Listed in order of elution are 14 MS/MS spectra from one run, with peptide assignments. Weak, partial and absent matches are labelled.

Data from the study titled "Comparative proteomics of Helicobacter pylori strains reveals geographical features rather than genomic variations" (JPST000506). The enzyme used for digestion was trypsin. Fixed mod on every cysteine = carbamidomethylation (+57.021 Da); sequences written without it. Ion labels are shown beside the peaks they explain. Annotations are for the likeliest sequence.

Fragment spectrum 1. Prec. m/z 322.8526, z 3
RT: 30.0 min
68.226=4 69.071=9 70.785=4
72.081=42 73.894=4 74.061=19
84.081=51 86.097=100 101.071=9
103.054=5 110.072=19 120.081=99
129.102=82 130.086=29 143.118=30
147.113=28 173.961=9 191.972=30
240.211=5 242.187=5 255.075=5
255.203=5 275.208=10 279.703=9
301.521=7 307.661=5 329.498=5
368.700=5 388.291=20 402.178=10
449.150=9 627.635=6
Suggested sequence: no reliable match

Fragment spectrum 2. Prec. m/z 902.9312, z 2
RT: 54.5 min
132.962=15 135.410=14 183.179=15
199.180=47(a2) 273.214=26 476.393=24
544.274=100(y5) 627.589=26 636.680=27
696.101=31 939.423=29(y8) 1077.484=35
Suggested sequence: IIATNDTHYTMPNDAK (60%); else another sequence or form (40%)

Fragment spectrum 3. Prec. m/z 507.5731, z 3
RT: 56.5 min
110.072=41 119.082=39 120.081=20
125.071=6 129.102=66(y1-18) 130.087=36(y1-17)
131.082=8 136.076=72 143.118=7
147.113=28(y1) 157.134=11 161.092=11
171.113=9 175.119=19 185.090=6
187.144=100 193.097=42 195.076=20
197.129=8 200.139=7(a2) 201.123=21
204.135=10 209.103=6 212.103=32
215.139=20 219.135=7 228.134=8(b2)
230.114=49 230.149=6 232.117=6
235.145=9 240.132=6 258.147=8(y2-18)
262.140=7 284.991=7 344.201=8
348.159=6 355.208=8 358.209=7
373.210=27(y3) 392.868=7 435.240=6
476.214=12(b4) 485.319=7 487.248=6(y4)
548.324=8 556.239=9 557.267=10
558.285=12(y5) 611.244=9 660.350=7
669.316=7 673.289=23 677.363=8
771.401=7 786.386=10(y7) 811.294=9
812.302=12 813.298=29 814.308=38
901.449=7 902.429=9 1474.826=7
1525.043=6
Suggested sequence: VQTM[Oxidation]MQDLANPEK (80%); else VQTMM[Oxidation]QDLANPEK (10%)
Localization is not certain.

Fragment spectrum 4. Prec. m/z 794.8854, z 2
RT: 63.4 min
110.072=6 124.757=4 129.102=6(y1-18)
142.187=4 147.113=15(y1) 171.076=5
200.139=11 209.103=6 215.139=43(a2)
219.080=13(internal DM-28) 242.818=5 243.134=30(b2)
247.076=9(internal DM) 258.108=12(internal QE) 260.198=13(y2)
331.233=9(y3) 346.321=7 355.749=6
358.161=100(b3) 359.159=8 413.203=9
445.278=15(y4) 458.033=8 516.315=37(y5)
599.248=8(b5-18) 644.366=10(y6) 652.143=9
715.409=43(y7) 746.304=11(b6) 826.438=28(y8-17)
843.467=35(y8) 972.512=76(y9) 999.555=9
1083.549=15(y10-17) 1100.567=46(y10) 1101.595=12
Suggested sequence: LEDMQEQAQANALK (99%)

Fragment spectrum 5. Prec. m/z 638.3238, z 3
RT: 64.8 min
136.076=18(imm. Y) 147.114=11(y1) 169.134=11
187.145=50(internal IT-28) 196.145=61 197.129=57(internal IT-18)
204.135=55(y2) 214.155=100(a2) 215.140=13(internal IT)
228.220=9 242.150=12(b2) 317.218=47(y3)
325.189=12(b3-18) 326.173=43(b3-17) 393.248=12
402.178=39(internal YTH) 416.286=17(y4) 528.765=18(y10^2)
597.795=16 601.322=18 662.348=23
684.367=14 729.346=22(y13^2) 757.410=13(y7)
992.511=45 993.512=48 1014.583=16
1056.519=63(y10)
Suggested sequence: QITIYTHPSDM[Oxidation]GHVIGK (99%)

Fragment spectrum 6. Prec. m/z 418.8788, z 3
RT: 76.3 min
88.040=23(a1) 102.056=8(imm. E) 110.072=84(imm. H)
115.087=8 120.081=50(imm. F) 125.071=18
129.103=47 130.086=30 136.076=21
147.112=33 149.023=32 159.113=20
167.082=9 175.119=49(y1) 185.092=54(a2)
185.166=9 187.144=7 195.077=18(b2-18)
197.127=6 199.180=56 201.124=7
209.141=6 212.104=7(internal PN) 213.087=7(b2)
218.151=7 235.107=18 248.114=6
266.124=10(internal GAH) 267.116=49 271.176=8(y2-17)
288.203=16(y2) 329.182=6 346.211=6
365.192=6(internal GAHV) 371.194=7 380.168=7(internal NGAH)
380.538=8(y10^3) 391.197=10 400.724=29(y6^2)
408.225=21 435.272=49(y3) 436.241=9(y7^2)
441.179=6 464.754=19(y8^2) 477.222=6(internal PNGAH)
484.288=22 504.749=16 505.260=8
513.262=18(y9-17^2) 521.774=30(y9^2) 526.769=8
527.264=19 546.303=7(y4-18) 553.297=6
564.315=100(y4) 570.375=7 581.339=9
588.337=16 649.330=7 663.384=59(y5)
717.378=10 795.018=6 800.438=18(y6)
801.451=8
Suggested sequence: DPNGAHVEFLR (99%)

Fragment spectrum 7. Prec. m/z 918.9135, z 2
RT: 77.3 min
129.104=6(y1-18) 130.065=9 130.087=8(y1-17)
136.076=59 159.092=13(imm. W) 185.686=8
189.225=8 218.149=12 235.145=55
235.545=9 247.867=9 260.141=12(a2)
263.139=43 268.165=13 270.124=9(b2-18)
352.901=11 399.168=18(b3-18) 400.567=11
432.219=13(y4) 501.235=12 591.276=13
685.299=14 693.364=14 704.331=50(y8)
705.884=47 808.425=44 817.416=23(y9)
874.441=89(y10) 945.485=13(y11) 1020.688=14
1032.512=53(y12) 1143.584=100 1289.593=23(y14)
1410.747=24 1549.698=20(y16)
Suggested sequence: WTEMEQSAGLGGSAGNNK (90%)

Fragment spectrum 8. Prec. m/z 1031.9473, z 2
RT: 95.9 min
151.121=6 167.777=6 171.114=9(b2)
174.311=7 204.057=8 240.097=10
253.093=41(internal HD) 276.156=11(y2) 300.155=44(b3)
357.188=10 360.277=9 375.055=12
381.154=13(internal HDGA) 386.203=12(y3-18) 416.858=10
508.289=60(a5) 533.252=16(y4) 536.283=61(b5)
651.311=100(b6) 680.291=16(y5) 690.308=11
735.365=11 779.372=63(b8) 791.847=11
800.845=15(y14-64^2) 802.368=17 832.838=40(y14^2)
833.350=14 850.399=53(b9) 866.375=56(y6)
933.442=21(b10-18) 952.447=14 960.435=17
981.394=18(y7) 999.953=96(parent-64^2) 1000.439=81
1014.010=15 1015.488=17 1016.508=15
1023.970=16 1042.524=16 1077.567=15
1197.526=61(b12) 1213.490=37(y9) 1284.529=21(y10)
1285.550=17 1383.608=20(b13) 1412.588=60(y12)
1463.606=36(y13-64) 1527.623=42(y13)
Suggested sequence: IGEVHDGAATMDWM[Oxidation]EQEK (99%)

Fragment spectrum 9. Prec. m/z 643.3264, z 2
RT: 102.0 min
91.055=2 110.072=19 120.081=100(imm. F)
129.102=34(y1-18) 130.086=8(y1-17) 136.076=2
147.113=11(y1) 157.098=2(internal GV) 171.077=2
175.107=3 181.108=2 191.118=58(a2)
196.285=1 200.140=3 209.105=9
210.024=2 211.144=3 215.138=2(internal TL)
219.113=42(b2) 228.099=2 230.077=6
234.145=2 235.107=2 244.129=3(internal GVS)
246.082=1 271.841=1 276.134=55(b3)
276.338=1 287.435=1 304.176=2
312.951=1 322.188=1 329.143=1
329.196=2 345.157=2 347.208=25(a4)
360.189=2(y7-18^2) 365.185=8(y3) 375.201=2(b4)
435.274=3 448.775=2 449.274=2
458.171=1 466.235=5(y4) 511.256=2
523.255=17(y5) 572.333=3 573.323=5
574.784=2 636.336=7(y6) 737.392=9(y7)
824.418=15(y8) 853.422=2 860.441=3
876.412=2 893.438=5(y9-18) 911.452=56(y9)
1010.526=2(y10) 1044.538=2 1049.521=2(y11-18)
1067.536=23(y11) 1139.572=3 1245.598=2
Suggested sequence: FAGVSSTLGTSMK (99%)

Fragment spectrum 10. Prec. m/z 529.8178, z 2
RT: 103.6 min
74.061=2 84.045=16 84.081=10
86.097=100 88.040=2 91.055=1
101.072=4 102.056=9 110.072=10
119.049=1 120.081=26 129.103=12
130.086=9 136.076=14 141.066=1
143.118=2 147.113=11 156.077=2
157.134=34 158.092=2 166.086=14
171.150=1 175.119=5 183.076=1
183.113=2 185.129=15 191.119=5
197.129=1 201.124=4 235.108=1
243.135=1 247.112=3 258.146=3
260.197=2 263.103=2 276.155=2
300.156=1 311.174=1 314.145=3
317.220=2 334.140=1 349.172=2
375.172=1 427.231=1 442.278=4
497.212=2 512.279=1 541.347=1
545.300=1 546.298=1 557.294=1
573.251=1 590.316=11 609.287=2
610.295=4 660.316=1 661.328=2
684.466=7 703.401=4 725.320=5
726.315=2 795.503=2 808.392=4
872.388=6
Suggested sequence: no reliable match
Seems to contain ions of: NAQIEEAELGTDGIK, charge 3, m/z 529.93; its peaks: y1 147.113, y2 260.197, b3 314.145, y3 317.220, b4 427.231, y6 590.316, y7 703.401

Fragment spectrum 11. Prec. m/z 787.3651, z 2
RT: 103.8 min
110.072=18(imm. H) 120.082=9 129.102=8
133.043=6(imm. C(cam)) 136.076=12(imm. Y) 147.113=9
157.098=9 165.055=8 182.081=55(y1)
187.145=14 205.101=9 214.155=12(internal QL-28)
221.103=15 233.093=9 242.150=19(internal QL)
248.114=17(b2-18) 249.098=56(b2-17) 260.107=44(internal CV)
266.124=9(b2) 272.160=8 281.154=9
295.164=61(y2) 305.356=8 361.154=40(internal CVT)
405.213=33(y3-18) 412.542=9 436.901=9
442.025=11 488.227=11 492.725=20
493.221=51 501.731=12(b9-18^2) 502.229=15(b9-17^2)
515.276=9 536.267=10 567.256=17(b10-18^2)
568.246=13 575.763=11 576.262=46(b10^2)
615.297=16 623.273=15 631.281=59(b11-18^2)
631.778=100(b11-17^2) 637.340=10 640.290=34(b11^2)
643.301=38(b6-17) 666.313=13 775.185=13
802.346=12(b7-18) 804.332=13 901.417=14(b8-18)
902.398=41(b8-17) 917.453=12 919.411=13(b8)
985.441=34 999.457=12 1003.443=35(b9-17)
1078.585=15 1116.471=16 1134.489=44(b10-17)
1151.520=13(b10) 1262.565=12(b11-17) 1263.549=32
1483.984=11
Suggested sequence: QHGSLHCVTMQLY (90%)

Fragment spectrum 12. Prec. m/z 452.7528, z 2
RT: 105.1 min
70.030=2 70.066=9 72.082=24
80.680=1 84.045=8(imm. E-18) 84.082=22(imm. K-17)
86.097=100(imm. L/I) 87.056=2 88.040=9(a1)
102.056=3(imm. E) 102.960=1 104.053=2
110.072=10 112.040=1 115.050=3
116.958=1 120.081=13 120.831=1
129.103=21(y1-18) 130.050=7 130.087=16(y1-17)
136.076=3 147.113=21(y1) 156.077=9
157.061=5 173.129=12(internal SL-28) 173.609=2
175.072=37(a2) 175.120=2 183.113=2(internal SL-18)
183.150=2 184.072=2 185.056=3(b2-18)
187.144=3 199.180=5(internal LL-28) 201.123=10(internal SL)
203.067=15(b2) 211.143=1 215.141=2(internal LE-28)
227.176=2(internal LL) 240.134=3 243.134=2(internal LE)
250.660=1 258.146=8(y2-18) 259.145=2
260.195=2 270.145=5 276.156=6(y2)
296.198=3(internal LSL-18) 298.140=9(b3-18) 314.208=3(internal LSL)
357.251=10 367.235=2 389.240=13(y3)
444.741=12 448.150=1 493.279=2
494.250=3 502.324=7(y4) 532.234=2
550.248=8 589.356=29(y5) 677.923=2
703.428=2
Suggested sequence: DSLSLLEK (95%)

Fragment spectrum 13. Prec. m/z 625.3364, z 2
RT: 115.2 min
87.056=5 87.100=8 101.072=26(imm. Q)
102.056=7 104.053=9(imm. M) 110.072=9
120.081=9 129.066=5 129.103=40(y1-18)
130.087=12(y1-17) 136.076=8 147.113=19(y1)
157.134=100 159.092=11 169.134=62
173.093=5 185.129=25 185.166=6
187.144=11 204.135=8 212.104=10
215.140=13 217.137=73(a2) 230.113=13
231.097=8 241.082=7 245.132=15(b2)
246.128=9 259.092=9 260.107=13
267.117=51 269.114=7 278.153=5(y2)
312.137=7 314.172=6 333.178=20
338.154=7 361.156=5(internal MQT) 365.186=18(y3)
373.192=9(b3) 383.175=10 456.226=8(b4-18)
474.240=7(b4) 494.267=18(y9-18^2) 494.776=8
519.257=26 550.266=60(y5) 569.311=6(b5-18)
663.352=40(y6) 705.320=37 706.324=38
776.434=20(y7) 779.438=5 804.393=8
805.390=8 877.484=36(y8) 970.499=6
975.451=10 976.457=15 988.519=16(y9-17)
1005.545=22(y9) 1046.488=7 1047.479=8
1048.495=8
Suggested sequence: IMQTLIGQSMK (99%)

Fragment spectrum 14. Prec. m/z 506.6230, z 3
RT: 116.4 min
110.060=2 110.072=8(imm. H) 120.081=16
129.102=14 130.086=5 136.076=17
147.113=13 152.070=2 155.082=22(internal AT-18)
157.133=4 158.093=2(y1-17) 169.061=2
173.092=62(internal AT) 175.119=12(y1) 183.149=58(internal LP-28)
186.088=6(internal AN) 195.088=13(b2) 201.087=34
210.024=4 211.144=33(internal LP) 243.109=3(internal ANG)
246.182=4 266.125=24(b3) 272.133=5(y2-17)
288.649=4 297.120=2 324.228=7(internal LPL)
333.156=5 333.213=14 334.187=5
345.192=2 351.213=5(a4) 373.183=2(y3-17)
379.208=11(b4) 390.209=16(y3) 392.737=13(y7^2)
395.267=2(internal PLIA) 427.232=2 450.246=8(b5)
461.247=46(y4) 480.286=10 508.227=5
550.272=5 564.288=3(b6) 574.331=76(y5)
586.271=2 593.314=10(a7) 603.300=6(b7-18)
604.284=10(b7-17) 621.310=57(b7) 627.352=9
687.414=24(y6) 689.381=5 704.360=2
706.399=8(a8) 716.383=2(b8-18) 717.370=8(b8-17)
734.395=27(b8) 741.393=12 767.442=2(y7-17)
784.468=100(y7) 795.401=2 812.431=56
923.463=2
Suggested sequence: GHAIANGLPLIATNR (99%)
Looks chimeric with: AEANFFSVK, charge 2, m/z 506.76; its peaks: y1 147.113, b2 201.087, y2 246.182, y3 333.213, y5 627.352, y6 741.393, y7 812.431